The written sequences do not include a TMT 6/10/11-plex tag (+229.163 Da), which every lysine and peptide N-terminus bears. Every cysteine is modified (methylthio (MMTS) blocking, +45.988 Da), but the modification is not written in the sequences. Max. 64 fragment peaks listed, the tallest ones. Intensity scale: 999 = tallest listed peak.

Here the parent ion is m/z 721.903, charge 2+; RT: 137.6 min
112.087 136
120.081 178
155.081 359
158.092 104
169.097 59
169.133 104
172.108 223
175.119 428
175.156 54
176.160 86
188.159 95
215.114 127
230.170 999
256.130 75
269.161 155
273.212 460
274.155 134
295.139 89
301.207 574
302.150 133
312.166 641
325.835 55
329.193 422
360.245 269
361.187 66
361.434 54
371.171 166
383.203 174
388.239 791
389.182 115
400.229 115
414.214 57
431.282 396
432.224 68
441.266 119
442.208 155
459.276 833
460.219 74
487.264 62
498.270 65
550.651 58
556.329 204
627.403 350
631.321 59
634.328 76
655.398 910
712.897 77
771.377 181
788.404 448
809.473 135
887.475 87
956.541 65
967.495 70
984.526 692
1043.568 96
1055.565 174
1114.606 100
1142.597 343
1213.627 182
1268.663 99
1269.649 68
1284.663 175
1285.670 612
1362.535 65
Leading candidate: ASAPVPGFSAPGR - near certain, 99%
Formula: C62[13C]4H104N17[15N]O18
Protein match: Heat shock protein family B (small) member 6 (HSPB6, G1U1F6)
Precursor neutral mass: 1441.791 Da
Order not fixed by the main ion series: P6-G7, P11-G12
Ions assigned: [(112.087, "imm. R-NH3"), (120.081, "imm. F"), (155.081, "PG internal"), (158.092, "y1-NH3"), (169.097, "AP internal"), (175.119, "y1"), (215.114, "y2-NH3"), (230.170, "whole tag"), (256.130, "SAP internal"), (273.212, "a1"), (301.207, "b1"), (302.150, "PGF internal"), (312.166, "y3-NH3"), (329.193, "y3"), (360.245, "a2"), (383.203, "y4-NH3"), (388.239, "b2"), (389.182, "PGFS internal"), (400.229, "y4"), (431.282, "a3"), (441.266, "b3-H2O"), (459.276, "b3"), (460.219, "PGFSA internal"), (487.264, "y5"), (498.270, "PVPGF internal"), (556.329, "b4"), (627.403, "a5"), (634.328, "y6"), (655.398, "b5"), (712.897, "precursor-H2O++"), (771.377, "y8-NH3"), (788.404, "y8"), (809.473, "b7"), (887.475, "y9"), (956.541, "b8"), (967.495, "y10-NH3"), (984.526, "y10"), (1043.568, "b9"), (1055.565, "y11"), (1114.606, "b10"), (1142.597, "y12")]

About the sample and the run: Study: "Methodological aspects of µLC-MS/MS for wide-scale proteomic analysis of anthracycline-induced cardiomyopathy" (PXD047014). Sample source (organism): Oryctolagus cuniculus. Sample details: strain: New Zealand White; material: left ventricular myocardium; tmt channels: daunorubicin-treated and saline control, 3 animals each. The peptides come from proteins digested with trypsin. Fragmentation was carried out by HCD, with Q Exactive as the instrument.